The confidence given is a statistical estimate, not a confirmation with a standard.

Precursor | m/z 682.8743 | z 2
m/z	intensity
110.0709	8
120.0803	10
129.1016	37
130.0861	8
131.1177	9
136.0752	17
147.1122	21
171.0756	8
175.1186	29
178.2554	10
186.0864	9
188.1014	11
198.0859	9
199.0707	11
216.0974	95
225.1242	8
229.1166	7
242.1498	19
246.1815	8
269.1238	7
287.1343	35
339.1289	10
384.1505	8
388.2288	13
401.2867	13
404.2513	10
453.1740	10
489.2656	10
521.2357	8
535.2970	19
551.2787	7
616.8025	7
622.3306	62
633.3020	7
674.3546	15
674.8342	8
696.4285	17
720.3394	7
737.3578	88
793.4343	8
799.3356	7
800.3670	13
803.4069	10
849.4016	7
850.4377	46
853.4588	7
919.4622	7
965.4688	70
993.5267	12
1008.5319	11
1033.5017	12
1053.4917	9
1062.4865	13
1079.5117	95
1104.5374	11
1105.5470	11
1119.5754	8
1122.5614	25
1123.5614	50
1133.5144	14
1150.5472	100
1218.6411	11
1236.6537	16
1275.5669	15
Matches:
1) KIDSQEFLSAVK 99%
Theoretical neutral mass: 1363.7347 Da
Intensity explained: 19%
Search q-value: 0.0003
Measured neutral mass: 1363.734 Da
Stretches of unproven order: S4-Q5, E6-L8, S9-A10
Fragment ions:
110.0709	8	unknown
120.0803	10	imm(F)
129.1016	37	y1-H2O+
130.0861	8	y1-NH3+
131.1177	9	unknown
136.0752	17	unknown
147.1122	21	y1+
171.0756	8	unknown
175.1186	29	unknown
178.2554	10	unknown
186.0864	9	unknown
188.1014	11	unknown
198.0859	9	unknown
199.0707	11	unknown
216.0974	95	unknown
225.1242	8	unknown
229.1166	7	unknown
242.1498	19	unknown
246.1815	8	y2+
269.1238	7	unknown
287.1343	35	unknown
339.1289	10	unknown
384.1505	8	unknown
388.2288	13	y7-H2O++
401.2867	13	unknown
404.2513	10	y4+
453.1740	10	unknown
489.2656	10	unknown
521.2357	8	unknown
535.2970	19	unknown
551.2787	7	b10-H2O++
616.8025	7	unknown
622.3306	62	unknown
633.3020	7	unknown
674.3546	15	precursor-NH3++
674.8342	8	unknown
696.4285	17	unknown
720.3394	7	unknown
737.3578	88	unknown
793.4343	8	y7+
799.3356	7	unknown
800.3670	13	unknown
803.4069	10	unknown
849.4016	7	unknown
850.4377	46	unknown
853.4588	7	unknown
919.4622	7	unknown
965.4688	70	unknown
993.5267	12	unknown
1008.5319	11	y9+
1033.5017	12	unknown
1053.4917	9	unknown
1062.4865	13	unknown
1079.5117	95	unknown
1104.5374	11	unknown
1105.5470	11	y10-H2O+
1119.5754	8	b10+
1122.5614	25	unknown
1123.5614	50	y10+
1133.5144	14	unknown
1150.5472	100	unknown
1218.6411	11	b11+
1236.6537	16	y11+
1275.5669	15	unknown

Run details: Experimental condition: organism: Saccharomyces cerevisiae. Peptides were generated by digestion with trypsin. Method used for fragmentation: HCD.